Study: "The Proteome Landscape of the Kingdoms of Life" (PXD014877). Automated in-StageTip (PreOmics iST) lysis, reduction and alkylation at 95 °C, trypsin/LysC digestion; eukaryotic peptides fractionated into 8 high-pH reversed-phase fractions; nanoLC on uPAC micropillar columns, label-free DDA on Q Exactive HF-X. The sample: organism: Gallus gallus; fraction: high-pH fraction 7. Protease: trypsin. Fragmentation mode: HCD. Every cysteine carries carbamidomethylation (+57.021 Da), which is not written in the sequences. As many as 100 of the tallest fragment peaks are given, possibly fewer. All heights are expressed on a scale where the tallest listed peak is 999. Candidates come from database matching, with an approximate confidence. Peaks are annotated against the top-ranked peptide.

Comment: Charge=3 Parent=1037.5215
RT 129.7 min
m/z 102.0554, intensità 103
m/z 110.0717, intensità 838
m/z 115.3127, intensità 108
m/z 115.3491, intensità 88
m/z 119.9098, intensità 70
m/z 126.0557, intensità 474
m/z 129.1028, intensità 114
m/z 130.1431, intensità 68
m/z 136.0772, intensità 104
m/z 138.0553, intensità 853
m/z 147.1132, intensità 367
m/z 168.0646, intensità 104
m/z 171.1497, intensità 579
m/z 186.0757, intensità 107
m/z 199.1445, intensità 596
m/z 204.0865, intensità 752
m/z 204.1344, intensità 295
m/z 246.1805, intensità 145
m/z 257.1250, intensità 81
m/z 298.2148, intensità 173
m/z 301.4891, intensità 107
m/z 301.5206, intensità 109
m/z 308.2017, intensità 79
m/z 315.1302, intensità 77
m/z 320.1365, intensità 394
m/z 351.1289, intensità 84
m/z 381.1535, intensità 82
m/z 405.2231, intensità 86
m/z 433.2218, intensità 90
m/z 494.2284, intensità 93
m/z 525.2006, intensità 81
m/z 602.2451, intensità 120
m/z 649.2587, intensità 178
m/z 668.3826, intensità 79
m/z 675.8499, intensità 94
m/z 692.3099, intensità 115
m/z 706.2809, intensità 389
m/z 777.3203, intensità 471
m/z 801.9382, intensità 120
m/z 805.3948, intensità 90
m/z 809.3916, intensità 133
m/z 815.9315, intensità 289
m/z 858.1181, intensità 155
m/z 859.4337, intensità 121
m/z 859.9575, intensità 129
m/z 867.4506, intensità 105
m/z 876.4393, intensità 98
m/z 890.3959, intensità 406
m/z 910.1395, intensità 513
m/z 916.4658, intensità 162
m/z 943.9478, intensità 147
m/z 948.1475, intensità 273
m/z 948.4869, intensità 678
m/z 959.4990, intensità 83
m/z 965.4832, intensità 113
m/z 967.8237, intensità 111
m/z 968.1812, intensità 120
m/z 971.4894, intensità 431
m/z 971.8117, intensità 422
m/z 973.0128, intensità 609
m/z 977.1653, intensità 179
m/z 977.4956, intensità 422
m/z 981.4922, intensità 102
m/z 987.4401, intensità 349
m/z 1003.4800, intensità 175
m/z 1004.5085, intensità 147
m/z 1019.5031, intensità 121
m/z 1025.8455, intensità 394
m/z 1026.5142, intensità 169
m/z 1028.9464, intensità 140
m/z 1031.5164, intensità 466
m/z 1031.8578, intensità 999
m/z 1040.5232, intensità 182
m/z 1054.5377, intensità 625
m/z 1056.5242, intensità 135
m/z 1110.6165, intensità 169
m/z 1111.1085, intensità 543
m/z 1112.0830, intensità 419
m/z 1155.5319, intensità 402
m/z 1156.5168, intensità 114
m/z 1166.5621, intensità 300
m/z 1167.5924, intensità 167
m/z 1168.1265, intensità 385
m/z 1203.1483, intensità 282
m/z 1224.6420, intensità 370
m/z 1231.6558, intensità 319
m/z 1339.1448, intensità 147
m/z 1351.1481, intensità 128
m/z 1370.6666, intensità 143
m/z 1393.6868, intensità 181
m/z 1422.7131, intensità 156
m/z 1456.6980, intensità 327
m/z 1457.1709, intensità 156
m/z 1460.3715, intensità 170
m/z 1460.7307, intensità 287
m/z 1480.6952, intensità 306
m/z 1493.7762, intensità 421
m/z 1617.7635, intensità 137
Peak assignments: {"649.2587": "y5", "706.2809": "y6", "777.3203": "y7", "890.3959": "y8", "1003.4800": "y9", "1166.5621": "y10", "1393.6868": "y12", "1480.6952": "y13", "1617.7635": "y14", "809.3916": "y14^2+", "943.9478": "y17^2+", "1456.6980": "y26^2+", "199.1445": "b2", "298.2148": "b3", "1110.6165": "b10", "1224.6420": "b11", "1493.7762": "b14", "815.9315": "b15^2+", "859.4337": "b16^2+", "916.4658": "b17^2+", "973.0128": "b18^2+", "1054.5377": "b19^2+", "1203.1483": "b22^2+", "1231.6558": "b23^2+", "1155.5319": "y21-H2O^2+", "171.1497": "a2", "1031.5164": "p-H2O^3+", "1031.8578": "p-NH3^3+", "381.1535": "int HEN", "102.0554": "Imm-E", "110.0717": "Imm-H", "136.0772": "Imm-Y"}
Assignment: VVVLESRPTENPTAHSNLYILAGHENSY
Reliability: 0.99
Mods: none
Molecular formula: C137H212N38O45
Calculated mass: 3109.5469 Da
Precursor mass error: -1.4 ppm
Matched intensity: 44%
Bond coverage: 14 of 27
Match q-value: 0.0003
Order taken from the database: L4-E10, P12-A14, H24-Y28